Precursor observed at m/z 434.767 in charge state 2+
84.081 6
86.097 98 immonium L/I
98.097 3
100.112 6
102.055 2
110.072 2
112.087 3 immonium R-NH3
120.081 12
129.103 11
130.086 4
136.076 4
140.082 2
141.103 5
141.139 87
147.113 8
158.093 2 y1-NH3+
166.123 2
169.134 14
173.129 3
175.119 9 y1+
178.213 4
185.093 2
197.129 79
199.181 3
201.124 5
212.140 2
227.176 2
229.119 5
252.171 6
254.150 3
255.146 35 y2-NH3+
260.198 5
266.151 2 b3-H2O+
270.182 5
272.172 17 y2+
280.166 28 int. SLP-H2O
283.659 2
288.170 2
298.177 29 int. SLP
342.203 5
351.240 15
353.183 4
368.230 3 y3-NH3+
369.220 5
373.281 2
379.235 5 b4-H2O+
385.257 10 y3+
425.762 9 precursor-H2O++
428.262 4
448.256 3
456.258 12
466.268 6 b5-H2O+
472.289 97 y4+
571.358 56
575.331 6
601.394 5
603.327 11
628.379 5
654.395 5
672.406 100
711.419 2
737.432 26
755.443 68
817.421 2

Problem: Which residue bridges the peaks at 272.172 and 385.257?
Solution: The step is 113.085; leucine or isoleucine (L/I) has residue mass 113.084 and matches it.

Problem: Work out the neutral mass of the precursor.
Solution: Subtract 1.00728 from the m/z and multiply the result by 2: 867.519 Da.

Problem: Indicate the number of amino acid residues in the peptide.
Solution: Peptide length = 8 residues.

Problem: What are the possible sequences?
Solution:
1. [Acetyl]-AVALSLPR (99%)

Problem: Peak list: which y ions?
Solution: y1, y2, y3 and y4.